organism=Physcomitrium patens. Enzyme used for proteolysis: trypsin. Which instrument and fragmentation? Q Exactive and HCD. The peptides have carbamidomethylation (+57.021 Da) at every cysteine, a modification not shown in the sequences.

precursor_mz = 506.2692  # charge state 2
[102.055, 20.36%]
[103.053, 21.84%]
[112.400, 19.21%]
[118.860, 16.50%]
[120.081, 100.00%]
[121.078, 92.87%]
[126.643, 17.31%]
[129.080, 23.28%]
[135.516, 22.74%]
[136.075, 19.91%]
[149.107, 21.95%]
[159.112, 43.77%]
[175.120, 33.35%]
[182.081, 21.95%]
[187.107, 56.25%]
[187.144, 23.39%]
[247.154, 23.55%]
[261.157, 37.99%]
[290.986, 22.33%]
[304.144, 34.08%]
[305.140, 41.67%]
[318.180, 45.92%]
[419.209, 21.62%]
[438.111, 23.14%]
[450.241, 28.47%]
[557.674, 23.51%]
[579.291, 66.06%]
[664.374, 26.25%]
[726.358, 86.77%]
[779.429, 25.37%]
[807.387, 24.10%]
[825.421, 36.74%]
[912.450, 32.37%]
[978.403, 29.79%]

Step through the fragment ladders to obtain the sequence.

The precursor ion (m/z 506.2692, charge 2+) has a neutral mass of 1010.524 Da.

The y ladder begins at 19.018 (water plus a proton) and is read from the C-terminus:
y1 175.120: +156.102 = R
y? 450.241: +275.121 = a gap consistent with F + Q, or K + M(+15.99)
y? 579.291: +129.050 = E
y? 726.358: +147.067 = F
y? 825.421: +99.063 = V
y? 912.450: +87.029 = S
From: last y ion; to: whole peptide (MH+); difference: 99.08 = V

That gives VSVFE(275.121 Da)R; these steps do not settle the rest.

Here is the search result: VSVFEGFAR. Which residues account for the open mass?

275.121 Da is GFA, whose residues add up to 275.127.
Peptide mass: 1010.519 Da (calculated).

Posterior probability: 99%
Matched peaks:
ion	m/z
y1	175.120
y4	450.241
y5	579.291
y6	726.358
y7	825.421
y8	912.450
b2	187.107
a2	159.112
Imm-E	102.055
Imm-F	120.081